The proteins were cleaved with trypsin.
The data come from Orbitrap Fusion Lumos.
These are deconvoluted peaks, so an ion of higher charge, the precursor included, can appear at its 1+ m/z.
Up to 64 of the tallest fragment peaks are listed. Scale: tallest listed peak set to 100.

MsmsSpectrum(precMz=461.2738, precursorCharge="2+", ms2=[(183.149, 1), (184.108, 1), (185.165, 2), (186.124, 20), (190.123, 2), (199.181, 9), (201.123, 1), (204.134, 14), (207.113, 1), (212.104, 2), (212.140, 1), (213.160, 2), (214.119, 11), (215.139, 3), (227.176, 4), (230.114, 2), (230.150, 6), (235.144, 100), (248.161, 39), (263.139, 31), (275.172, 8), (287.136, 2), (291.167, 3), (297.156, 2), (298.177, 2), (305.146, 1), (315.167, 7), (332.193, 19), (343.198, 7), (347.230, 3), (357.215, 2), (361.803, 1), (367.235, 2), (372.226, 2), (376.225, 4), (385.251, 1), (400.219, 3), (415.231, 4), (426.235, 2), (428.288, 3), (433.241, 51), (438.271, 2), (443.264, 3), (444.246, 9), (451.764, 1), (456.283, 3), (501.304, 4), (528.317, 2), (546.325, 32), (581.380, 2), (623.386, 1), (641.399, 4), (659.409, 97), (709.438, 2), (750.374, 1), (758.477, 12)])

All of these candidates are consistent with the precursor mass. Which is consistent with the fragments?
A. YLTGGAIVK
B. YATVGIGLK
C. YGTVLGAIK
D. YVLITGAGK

D, which is YVLITGAGK. The number of matched b and y ions is 1 for A, 1 for B, 1 for C and 9 for D.

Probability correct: 99%
Identified fragments: 185.165: int. VL-CO, 186.124: y2-H2O, 199.181: int. LI-CO, 204.134: y2, 212.104: int. TGA-H2O, 213.160: int. VL, 215.139: int. IT, 227.176: int. LI, 230.114: int. TGA, 235.144: a2, 263.139: b2, 275.172: y3, 287.136: int. TGAG, 315.167: y4-NH3, 332.193: y4, 343.198: int. ITGA, 376.225: b3, 385.251: int. LITG, 415.231: y5-H2O, 433.241: y5, 528.317: y6-H2O, 546.325: y6, 641.399: y7-H2O, 659.409: y7, 758.477: y8